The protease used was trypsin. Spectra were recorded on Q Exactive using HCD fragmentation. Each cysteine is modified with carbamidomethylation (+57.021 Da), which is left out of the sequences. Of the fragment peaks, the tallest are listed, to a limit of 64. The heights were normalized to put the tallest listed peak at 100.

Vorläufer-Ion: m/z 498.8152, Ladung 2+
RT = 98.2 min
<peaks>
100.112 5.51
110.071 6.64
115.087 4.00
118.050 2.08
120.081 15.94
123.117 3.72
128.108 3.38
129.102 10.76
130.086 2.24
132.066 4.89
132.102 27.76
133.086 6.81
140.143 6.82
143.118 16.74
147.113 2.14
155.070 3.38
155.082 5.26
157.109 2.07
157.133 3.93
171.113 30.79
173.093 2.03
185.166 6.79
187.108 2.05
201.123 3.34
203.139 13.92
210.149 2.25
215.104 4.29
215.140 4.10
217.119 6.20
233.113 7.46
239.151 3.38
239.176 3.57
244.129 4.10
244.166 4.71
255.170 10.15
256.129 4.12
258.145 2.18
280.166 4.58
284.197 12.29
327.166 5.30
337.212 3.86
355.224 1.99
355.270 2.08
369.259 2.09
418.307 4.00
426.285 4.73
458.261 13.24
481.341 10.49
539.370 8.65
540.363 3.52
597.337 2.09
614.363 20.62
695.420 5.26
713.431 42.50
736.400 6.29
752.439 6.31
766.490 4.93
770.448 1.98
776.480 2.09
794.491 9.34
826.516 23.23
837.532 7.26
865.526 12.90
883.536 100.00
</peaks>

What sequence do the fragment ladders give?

A neutral mass of 995.616 Da follows from the precursor at m/z 498.8152 with charge 2+.

y fragments, read from the C-terminus, starting with one water and one proton (19.018):
y1 132.102: +113.084 = L/I
y2 203.139: +71.037 = A
y ion 458.261: +255.122 = residues not identified by this step
y ion 614.363: +156.102 = R
y ion 713.431: +99.068 = V
y ion 826.516: +113.085 = L/I
y ion 883.536: +57.020 = G
Last y ion to whole peptide (MH+): 113.09 = L/I

Reading from the N-terminal end, the b series starts at a proton (1.007):
b2 171.113: +170.106 = a gap, perhaps A + V, or G + L/I
b3 284.197: +113.084 = L/I
b5 539.370: +255.173 = a gap, perhaps R + V
b ion 794.491: +255.121 = residues not identified by this step
b ion 865.526: +71.035 = A
Last b -> MH+ - H2O (whole peptide): 113.09 = L/I

Together the steps give LGLVR(255.121 Da)AL, with each open stretch written as its mass. L stands for leucine or isoleucine, which have the same mass.

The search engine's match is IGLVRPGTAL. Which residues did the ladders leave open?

The gap of 255.121 is PGT, calculated 255.122.
Calculated mass 995.613 Da; observed 995.616 Da.

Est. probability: 99%
Explained peaks: y9 at 883.536, y7 at 713.431, b2 at 171.113, y1 at 132.102, y8 at 826.516, y6 at 614.363, a2 at 143.118, y2 at 203.139, y5 at 458.261, b9 at 865.526, b3 at 284.197, b8 at 794.491, b5 at 539.370, a9 at 837.532, int. PGTA at 327.166, y7-H2O at 695.420, int. PG at 155.082, a8 at 766.490, int. GLVR at 426.285, int. PGT at 256.129, y6-NH3 at 597.337, int. LVR at 369.259, b8-H2O at 776.480, int. TA at 173.093